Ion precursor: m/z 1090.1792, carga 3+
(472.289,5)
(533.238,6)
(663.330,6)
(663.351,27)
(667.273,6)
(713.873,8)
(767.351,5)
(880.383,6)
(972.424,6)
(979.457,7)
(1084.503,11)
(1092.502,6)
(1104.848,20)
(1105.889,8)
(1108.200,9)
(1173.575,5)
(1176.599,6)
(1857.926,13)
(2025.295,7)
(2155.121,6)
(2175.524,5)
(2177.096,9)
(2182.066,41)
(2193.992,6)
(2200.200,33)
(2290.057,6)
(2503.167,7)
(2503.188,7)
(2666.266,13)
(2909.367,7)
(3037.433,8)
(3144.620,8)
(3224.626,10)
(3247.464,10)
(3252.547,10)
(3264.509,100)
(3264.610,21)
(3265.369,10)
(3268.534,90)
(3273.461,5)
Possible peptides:
  YEM[Oxidation]QVVNVC[Carbamidomethyl]NGTPGNYTPPYFFTTPTVR, probability 0.90
Mods: oxidation on M3 and carbamidomethylation on C9; Precursor error: +4.7 ppm; Cleavages seen: 8 of 27; Stretches of unproven order: Y1-V5, C9-T12, P13-Y16, P18-T24, P25-R28
Fragment annotation: 472.289 y4, 663.351 y11²⁺, 667.273 b5, 713.873 y12²⁺, 880.383 b7, 979.457 b8, 1084.503 parent-NH3³⁺, 1857.926 y16, 2290.057 y20, 2503.167 y22

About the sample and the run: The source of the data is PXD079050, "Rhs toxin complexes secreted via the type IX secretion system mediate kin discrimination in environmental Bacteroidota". Species: Chryseobacterium nematophagum. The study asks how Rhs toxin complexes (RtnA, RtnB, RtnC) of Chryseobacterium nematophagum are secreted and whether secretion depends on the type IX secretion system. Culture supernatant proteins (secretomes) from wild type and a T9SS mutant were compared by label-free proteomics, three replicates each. The sample: material: culture supernatant (secreted proteins); genotype: wild type; time: overnight culture; extract: TCA precipitation. Peptides were produced with trypsin as the protease. The data come from timsTOF HT.